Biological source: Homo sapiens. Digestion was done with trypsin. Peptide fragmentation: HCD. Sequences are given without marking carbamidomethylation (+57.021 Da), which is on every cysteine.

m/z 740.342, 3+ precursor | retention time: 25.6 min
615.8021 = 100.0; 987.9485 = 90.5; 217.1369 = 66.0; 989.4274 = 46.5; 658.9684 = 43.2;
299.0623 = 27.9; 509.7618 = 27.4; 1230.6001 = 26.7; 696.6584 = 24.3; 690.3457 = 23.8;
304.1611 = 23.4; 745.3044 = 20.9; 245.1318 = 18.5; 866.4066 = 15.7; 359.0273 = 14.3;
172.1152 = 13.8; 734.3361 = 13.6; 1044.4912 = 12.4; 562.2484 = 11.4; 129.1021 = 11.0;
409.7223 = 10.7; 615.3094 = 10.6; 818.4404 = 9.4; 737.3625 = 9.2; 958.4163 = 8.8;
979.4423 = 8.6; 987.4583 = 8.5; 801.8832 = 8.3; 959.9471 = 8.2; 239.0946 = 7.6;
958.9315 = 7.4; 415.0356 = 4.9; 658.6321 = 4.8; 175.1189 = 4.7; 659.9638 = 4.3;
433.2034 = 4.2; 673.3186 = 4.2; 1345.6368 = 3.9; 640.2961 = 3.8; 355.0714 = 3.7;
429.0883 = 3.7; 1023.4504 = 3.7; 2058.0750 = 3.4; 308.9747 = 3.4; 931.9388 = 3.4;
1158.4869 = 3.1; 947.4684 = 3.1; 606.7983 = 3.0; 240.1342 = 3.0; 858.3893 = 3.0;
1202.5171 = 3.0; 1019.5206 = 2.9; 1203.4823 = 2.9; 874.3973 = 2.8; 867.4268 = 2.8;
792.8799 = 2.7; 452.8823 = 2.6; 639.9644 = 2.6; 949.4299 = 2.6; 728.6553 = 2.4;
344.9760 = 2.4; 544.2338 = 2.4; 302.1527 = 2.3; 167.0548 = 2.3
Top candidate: MLGGEEEKDPDAQ(deam)KKEEER (0.99)
Explained intensity: 76%; Backbone bonds with an ion: 16 of 18; Protein: Complexin-2 (CPLX2, Q6PUV4); Protein positions: 19-37; Taxon: Homo sapiens
Ions assigned:
y1 175.1189
a2 217.1369
b2 245.1318
b3 302.1527
y2 304.1611
y6^2+ 409.7223
y3 433.2034
y8^2+ 509.7618
y4-H2O 544.2338
y4 562.2484
y10-H2O^2+ 606.7983
y10^2+ 615.8021
y16^3+ 639.9644
y16^3+ isotope 640.2961
y17^3+ 658.9684
y11^2+ 673.3186
y5 690.3457
y18^3+ 696.6584
parent-H2O^3+ 734.3361
y12^2+ 737.3625
y13-H2O^2+ 792.8799
y13^2+ 801.8832
y6 818.4404
y14^2+ 866.4066
b8 874.3973
y7 947.4684
b17-H2O^2+ 949.4299
y17-NH3^2+ 979.4423
y17^2+ 987.9485
b9 989.4274
y18^2+ 1044.4912
y10 1230.6001
y11 1345.6368